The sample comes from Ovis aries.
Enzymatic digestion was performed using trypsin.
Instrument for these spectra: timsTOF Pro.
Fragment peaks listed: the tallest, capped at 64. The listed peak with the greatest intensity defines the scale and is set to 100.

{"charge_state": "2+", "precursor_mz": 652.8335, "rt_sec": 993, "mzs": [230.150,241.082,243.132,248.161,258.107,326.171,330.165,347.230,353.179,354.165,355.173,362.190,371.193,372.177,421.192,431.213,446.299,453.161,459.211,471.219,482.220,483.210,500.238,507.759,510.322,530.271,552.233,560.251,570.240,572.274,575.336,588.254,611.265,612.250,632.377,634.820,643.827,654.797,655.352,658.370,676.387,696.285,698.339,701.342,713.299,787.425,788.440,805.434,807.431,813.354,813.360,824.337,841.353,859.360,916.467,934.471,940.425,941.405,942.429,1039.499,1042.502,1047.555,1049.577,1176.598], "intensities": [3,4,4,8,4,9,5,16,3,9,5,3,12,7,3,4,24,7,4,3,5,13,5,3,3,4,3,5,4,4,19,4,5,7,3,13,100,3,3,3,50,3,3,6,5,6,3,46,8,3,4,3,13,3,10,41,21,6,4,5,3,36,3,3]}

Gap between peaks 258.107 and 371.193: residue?
Observed 113.086, residue mass 113.084, matched to leucine or isoleucine (L/I).

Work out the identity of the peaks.
m/z 248.161: y(2) +TK
m/z 347.230: y(3) +V
m/z 446.299: y(4) +V
m/z 575.336: y(5) +E
m/z 676.387: y(6) +T
m/z 805.434: y(7) +E
m/z 934.471: y(8) +E
m/z 1047.555: y(9) +L
m/z 1176.598: y(10) +E
m/z 258.107: b(2) +QE
m/z 371.193: b(3) +L
m/z 500.238: b(4) +E
m/z 859.360: b(7) +ETE
m/z 230.150: y(2)-H2O
m/z 658.370: y(6)-H2O
m/z 787.425: y(7)-H2O
m/z 916.467: y(8)-H2O
m/z 241.082: b(2)-NH3
m/z 353.179: b(3)-H2O
m/z 354.165: b(3)-NH3
m/z 482.220: b(4)-H2O
m/z 483.210: b(4)-NH3
m/z 611.265: b(5)-H2O
m/z 612.250: b(5)-NH3
m/z 713.299: b(6)-NH3
m/z 841.353: b(7)-H2O
m/z 940.425: b(8)-H2O
m/z 941.405: b(8)-NH3
m/z 1039.499: b(9)-H2O
m/z 643.827: prec-H2O++
m/z 243.132: int EL
m/z 330.165: int TEV
m/z 372.177: int ELE
m/z 459.211: int ETEV

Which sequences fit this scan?
QELEETEVVTK
Assignment confidence: almost certain
Competing matches: none

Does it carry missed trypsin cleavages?
No missed sites.